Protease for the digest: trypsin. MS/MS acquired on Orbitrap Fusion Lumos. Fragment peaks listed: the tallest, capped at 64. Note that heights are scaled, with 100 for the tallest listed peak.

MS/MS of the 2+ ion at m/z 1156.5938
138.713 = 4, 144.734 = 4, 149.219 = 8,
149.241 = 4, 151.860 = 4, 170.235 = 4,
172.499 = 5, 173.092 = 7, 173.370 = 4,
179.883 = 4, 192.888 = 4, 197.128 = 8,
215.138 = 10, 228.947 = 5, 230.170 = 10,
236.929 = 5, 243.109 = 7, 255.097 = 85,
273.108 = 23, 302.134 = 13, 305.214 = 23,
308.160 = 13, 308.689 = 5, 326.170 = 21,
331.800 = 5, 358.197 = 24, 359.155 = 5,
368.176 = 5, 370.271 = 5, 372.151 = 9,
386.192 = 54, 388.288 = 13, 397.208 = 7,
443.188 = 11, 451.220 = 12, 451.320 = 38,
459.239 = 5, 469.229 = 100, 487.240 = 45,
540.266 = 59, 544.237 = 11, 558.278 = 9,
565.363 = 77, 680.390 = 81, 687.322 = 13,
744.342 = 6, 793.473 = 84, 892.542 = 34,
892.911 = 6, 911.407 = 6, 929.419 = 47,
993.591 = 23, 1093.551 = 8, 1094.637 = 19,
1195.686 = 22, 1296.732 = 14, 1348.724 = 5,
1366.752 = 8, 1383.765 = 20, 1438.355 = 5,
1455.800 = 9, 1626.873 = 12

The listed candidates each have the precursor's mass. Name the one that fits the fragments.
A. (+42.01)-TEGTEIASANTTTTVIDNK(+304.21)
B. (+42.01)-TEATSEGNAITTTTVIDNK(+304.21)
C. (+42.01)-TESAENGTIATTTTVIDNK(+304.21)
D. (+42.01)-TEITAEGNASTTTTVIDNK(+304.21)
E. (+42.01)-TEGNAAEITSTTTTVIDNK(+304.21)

It's D: (+42.01)-TEITAEGNASTTTTVIDNK(+304.21).

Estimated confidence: 0.99
Fragment annotation:
internal TA: 173.092
internal IT-H2O: 197.128
internal IT: 215.138
internal GNA: 243.109
b2-H2O: 255.097
b2: 273.108
internal TAE: 302.134
whole tag: 305.214
a3: 358.197
internal TAEG: 359.155
internal AEGN: 372.151
b3: 386.192
y1: 451.320
b4-H2O: 469.229
b4: 487.240
b5-H2O: 540.266
b5: 558.278
y2: 565.363
y3: 680.390
b6: 687.322
b7: 744.342
y4: 793.473
y5: 892.542
b9-H2O: 911.407
b9: 929.419
y6: 993.591
y7: 1094.637
y8: 1195.686
y9: 1296.732
y10: 1383.765